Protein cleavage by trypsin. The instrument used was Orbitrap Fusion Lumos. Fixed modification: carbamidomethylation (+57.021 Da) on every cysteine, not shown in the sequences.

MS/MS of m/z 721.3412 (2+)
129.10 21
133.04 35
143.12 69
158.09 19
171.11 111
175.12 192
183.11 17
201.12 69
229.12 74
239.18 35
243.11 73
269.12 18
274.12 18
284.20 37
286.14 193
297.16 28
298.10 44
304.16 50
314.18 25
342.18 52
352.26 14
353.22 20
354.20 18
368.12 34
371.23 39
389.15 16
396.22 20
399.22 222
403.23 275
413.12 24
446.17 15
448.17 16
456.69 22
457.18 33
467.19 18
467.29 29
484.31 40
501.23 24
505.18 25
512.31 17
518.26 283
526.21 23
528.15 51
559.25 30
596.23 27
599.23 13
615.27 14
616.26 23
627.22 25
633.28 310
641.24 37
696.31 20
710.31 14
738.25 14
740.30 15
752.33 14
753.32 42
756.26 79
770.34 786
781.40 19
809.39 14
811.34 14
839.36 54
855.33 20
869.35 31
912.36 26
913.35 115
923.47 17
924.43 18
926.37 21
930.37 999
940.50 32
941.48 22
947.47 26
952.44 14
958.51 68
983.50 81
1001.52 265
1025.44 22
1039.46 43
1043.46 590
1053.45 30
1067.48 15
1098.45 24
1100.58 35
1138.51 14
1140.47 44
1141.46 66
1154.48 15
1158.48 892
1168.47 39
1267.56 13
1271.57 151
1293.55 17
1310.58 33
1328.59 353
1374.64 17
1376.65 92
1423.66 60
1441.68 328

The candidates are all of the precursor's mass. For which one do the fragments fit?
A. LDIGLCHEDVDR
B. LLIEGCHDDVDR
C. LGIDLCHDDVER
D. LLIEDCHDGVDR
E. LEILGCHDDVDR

Answer C: LGIDLCHDDVER. Matched b and y ions: 12 for A, 4 for B, 19 for C, 4 for D and 4 for E.

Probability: 0.99
Ion assignments: 133.04 = C(cam) immonium, 143.12 = a2, 158.09 = y1-NH3, 171.11 = b2, 175.12 = y1, 201.12 = int ID-CO, 229.12 = int ID, 274.12 = int LC, 284.20 = b3, 286.14 = int GID, 298.10 = int CH, 304.16 = y2, 368.12 = int HDD, 371.23 = a4, 389.15 = int DLC, 399.22 = b4, 403.23 = y3, 413.12 = int CHD, 456.69 = y7-H2O++, 457.18 = y7-NH3++, 467.19 = int HDDV, 484.31 = a5, 501.23 = y4-NH3, 512.31 = b5, 518.26 = y4, 526.21 = int DLCH, 528.15 = int CHDD, 615.27 = y5-H2O, 616.26 = y5-NH3, 633.28 = y5, 752.33 = y6-H2O, 753.32 = y6-NH3, 770.34 = y6, 912.36 = y7-H2O, 913.35 = y7-NH3, 924.43 = b8, 930.37 = y7, 1025.44 = y8-H2O, 1039.46 = b9, 1043.46 = y8, 1138.51 = b10, 1140.47 = y9-H2O, 1141.46 = y9-NH3, 1158.48 = y9, 1267.56 = b11, 1271.57 = y10, 1310.58 = y11-H2O, 1328.59 = y11, 1441.68 = precursor